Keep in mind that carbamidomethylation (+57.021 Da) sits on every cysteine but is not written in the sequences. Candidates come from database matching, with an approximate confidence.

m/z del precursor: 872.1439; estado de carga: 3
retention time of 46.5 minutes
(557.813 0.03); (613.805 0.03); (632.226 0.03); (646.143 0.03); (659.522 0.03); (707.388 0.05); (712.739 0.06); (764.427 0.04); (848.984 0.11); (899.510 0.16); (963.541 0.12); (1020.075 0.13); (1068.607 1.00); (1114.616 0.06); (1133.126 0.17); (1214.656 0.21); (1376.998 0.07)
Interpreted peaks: 1114.616 y10+, 557.813 y10++, 707.388 y13++ +AID, 848.984 y16++ +GLI, 899.510 y17++ +T, 963.541 y18++ +Q, 1020.075 y19++ +L, 1068.607 y20++ +P, 1133.126 y21++ +E, 1214.656 y22++ +Y
Plausible peptides:
  SVYEPLQTGLIAIDSMIPIGRGQR	90%
Modified residues: none; Precursor mass error: +5.7 ppm; Bonds covered: 9 of 23; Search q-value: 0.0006; Source protein: ATP synthase subunit alpha, chloroplastic (atpA, P56757); Protein positions: 142-165; Taxon: Arabidopsis thaliana; Measured neutral mass: 2613.410 Da; Order taken from the database: S1-V2, G9-I11, A12-D14, S15-R24

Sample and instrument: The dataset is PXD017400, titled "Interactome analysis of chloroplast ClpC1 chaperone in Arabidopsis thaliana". Species sampled: Arabidopsis thaliana. Sample conditions: material: rosette leaf, StrepTactin affinity eluate. The proteins were cleaved with trypsin. Mass spectrometer used: Q Exactive.